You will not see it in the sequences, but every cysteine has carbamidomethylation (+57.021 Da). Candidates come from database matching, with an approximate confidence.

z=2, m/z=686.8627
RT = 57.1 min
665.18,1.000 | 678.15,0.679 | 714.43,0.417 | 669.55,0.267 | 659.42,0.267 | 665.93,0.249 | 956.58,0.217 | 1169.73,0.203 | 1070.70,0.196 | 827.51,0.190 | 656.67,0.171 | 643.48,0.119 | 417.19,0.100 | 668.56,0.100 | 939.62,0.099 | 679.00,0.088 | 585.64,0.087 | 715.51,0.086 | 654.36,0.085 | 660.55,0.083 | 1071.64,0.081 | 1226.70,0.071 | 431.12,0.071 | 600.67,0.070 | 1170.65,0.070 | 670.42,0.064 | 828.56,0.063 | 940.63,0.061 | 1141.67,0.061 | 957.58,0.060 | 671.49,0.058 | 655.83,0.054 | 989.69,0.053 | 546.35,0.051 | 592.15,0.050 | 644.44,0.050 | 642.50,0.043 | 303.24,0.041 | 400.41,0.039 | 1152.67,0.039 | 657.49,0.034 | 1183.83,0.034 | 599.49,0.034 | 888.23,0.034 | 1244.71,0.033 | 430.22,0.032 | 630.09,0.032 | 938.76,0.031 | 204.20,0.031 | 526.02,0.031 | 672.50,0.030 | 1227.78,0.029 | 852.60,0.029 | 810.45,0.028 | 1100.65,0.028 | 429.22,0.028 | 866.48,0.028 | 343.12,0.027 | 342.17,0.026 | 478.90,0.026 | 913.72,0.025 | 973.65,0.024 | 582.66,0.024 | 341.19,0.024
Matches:
- (carb)-AIRTNDIENVGK - 0.85
- something unlisted - 0.15
Formula: C56H97N19O21 | Mass error: +0.1 ppm | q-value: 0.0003 | Protein match: Alanine--tRNA ligase (alaS, O34526) | Organism: Bacillus subtilis | Precursor neutral mass: 1371.711 Da | Order not shown by the fragments: I2-R3, T4-N5
What each peak is:
204.20 → y(2)
303.24 → y(3)
417.19 → y(4)
546.35 → y(5)
585.64 → b(10)^2+
599.49 → b(5)
630.09 → y(11)^2+
642.50 → y(6)-NH3
659.42 → y(6)
660.55 → y(6) isotope
678.15 → precursor-H2O^2+
714.43 → b(6)
715.51 → b(6) isotope
810.45 → b(7)-NH3
827.51 → b(7)
828.56 → b(7) isotope
939.62 → b(8)-NH3
940.63 → b(8)-NH3 isotope
956.58 → b(8)
957.58 → b(8) isotope
989.69 → y(9)
1070.70 → b(9)
1071.64 → b(9) isotope
1141.67 → a(10)
1152.67 → b(10)-NH3
1169.73 → b(10)
1170.65 → b(10) isotope
1226.70 → b(11)
1227.78 → b(11) isotope

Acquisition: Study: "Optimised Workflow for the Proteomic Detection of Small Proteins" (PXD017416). The sample is from Bacillus subtilis subsp. subtilis str. 168. Experimental condition: strain: 168 trp+; material: cells; extract: Lys-C digest; method: LTQ Orbitrap Elite, CID. These are CID spectra. Expect fragment mass errors of up to 0.5 m/z.